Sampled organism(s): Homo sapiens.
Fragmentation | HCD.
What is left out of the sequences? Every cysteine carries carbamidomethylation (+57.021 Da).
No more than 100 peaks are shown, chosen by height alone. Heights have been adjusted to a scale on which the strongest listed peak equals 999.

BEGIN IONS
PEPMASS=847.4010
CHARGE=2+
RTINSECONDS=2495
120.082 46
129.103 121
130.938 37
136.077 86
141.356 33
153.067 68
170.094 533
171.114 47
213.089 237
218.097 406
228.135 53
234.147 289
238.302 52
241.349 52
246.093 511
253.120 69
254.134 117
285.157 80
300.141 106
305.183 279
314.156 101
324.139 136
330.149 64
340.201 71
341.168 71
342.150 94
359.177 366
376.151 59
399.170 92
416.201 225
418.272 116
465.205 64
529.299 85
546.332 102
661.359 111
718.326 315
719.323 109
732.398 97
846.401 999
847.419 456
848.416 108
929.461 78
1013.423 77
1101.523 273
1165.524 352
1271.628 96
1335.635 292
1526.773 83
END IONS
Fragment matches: 129.10 y_1-H2O | 171.11 internal LG | 218.10 a_2 | 228.14 internal GLG | 234.15 y_2 | 246.09 b_2 | 305.18 y_3 | 341.17 b_3-H2O | 342.15 b_3-NH3 | 359.18 b_3 | 399.17 b_4-NH3 | 416.20 b_4 | 418.27 y_4 | 529.30 y_5-NH3 | 546.33 y_5 | 661.36 y_6 | 732.40 y_7 | 1101.52 y_11-CH4SO | 1165.52 y_11 | 1271.63 y_13-CH4SO | 1335.64 y_13
Match: NMLGLGDM[Oxidation]NADQLASK
Conf.: confident, 99%
Chemical formula: C68H116N20O26S2; Theoretical neutral mass: 1692.7811 Da; Error: +3.7 ppm; Intensity explained: 49%; Taxon: Homo sapiens; Neutral mass: 1692.787 Da; Order taken from the database: N1-M2, G6-N9, S15-K16